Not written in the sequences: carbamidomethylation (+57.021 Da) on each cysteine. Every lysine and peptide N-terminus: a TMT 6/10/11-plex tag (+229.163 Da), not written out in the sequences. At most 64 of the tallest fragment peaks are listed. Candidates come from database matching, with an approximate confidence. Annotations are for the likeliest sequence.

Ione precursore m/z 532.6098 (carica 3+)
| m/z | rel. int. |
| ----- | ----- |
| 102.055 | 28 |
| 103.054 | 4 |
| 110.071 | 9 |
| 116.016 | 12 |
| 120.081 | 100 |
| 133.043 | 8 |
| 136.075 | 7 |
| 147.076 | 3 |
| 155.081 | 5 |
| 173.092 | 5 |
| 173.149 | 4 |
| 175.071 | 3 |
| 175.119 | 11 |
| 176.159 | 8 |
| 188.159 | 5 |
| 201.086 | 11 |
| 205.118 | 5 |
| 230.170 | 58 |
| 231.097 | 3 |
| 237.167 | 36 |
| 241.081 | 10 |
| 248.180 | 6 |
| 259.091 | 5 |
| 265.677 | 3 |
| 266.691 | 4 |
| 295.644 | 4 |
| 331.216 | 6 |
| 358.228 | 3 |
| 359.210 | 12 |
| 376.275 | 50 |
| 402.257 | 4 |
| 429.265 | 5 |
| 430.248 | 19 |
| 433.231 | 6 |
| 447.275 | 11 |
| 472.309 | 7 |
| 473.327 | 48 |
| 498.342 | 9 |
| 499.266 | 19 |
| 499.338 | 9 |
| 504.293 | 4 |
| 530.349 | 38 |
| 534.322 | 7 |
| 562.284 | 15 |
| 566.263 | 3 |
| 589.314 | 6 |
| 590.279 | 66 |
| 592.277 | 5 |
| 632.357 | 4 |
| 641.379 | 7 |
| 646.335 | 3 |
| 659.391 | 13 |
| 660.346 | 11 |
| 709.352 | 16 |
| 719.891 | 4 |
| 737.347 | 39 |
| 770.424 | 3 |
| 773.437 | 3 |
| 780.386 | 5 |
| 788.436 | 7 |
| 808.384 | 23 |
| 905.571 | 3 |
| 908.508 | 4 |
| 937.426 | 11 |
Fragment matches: y1 at 376.275 | y2 at 473.327 | y2^2 at 237.167 | y3 at 530.349 | y3^2 at 265.677 | y4 at 659.391 | y5 at 788.436 | b1 at 359.210 | b2 at 430.248 | b3 at 590.279 | b4 at 737.347 | b5 at 808.384 | b6 at 937.426 | y4-H2O at 641.379 | y5-H2O at 770.424 | a1 at 331.216 | a2 at 402.257 | a3 at 562.284 | a4 at 709.352 | a5 at 780.386 | int GP at 155.081 | int AE-CO at 173.092 | int AE at 201.086 | int EE-CO at 231.097 | int EE-H2O at 241.081 | int EE at 259.091 | immonium E at 102.055 | immonium F at 120.081 | immonium C(cam) at 133.043 | intact tag at 230.170
Peptide matches:
1. EACFAEEGPK (confidence 0.99)
Theoretical neutral mass: 1594.8067 Da; Bonds covered: 9 of 9; Taxon: Equus caballus; Precursor neutral mass: 1594.808 Da; Residues whose order the peaks leave open: none

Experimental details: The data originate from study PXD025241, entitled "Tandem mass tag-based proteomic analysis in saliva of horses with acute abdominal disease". The sample originates from Equus caballus. Sample conditions: material: saliva; mixed conditions: acute abdominal disease and healthy horses with pooled internal standard. Peptides were generated by digestion with trypsin. Mass spectrometer used: Q Exactive Plus.